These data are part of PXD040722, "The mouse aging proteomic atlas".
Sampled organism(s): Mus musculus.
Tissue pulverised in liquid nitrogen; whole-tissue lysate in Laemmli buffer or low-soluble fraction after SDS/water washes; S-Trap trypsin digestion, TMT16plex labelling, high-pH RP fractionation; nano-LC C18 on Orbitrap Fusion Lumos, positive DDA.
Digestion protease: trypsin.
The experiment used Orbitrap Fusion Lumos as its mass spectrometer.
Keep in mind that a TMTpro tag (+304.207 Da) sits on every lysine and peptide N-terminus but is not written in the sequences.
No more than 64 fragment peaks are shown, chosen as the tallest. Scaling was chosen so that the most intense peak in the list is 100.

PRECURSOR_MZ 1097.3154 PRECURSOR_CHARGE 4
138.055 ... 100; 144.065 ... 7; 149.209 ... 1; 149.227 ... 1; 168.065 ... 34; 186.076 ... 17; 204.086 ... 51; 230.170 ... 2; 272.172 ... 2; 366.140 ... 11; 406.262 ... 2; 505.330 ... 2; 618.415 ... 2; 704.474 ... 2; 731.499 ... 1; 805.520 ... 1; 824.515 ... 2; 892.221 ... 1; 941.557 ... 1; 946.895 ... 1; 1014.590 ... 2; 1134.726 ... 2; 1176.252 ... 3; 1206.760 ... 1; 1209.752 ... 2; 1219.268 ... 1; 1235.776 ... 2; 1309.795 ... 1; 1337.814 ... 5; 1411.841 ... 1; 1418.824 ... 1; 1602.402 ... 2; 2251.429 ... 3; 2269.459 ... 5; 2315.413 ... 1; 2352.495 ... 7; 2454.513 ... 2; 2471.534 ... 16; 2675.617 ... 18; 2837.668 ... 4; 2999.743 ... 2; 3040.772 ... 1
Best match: TVLISKNVTKPR plus an N-glycan near 2118 Da; its composition is open (90%)
Ion assignments: 272.172: y2, 704.474: y3, 805.520: y4, 406.262: b1, 505.330: b2, 618.415: b3, 731.499: b4, 138.055: oxonium HexNAc fragment, 144.065: oxonium HexNAc fragment, 168.065: oxonium HexNAc-2H2O, 186.076: oxonium HexNAc-H2O, 204.086: oxonium HexNAc, 366.140: oxonium HexHexNAc, 824.515: Y1+++, 1134.726: Y0++, 1337.814: Y2++, 2471.534: Y1